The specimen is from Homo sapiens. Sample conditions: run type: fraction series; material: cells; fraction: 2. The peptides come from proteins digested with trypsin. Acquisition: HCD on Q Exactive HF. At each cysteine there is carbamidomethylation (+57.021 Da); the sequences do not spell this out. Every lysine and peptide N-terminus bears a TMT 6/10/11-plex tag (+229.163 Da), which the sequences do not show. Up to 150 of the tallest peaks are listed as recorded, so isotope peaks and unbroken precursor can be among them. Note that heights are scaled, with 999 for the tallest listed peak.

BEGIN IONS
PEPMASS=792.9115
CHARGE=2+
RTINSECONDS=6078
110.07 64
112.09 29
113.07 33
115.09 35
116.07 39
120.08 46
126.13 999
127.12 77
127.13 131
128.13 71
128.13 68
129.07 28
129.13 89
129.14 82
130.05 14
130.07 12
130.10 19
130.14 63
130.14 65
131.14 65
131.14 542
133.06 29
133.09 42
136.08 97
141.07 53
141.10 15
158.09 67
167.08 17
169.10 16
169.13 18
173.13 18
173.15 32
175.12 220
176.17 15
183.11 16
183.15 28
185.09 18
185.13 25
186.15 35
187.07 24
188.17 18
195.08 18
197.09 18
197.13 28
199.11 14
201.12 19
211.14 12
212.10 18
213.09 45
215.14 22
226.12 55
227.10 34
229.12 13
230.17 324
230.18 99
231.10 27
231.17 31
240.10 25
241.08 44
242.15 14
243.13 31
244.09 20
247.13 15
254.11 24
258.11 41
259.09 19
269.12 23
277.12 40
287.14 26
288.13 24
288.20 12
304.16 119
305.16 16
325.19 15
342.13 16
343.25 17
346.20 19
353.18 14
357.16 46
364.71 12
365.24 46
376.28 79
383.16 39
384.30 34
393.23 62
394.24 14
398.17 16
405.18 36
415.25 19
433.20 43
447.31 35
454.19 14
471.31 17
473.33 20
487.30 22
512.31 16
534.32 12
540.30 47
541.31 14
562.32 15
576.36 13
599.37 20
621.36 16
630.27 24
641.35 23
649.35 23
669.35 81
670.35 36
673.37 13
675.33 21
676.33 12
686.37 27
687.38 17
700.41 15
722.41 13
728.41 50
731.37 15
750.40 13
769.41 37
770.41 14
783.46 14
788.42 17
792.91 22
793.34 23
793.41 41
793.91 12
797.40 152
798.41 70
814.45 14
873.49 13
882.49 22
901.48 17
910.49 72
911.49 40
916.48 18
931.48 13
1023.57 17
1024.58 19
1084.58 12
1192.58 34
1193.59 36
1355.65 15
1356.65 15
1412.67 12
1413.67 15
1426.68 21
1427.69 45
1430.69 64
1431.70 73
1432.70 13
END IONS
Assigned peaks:
* 175.12 = y1 +R
* 304.16 = y2 +E
* 433.20 = y3 +E
* 675.33 = y5 +LE
* 788.42 = y6 +L
* 916.48 = y7 +Q
* 1192.58 = y9 +FE
* 393.23 = b1 +Y
* 540.30 = b2 +F
* 669.35 = b3 +E
* 797.40 = b4 +Q
* 910.49 = b5 +L
* 1023.57 = b6 +L
* 158.09 = y1-NH3
* 287.14 = y2-NH3
* 365.24 = a1
* 512.31 = a2
* 641.35 = a3
* 769.41 = a4
* 882.49 = a5
* 792.91 = p^2
* 405.18 = FEQ internal
* 112.09 = Imm-R-NH3
* 120.08 = Imm-F
* 136.08 = Imm-Y
* 230.17 = whole tag
* 126.13 = reporter ion
* 127.12 = reporter ion
* 127.13 = reporter ion
* 128.13 = reporter ion
* 128.13 = reporter ion
* 129.13 = reporter ion
* 129.14 = reporter ion
* 130.14 = reporter ion
* 130.14 = reporter ion
* 131.14 = reporter ion
* 131.14 = reporter ion
* 231.17 = whole tag+i
* 305.16 = y2+i
* 394.24 = b1+i
* 541.31 = b2+i
* 670.35 = b3+i
* 676.33 = y5+i
* 770.41 = a4+i
* 793.41 = p^2+i
* 793.91 = p^2+2i
* 798.41 = b4+i
* 911.49 = b5+i
* 1024.58 = b6+i
* 1193.59 = y9+i
Proposed sequence: YFEQLLEEER 99%
Mass error: +3.2 ppm | Explained intensity: 63% | Source protein: Prolyl 4-hydroxylase subunit alpha-2 (P4HA2, O15460) | Residues: 249-258 | Neutral mass: 1583.808 Da | Order taken from the database: none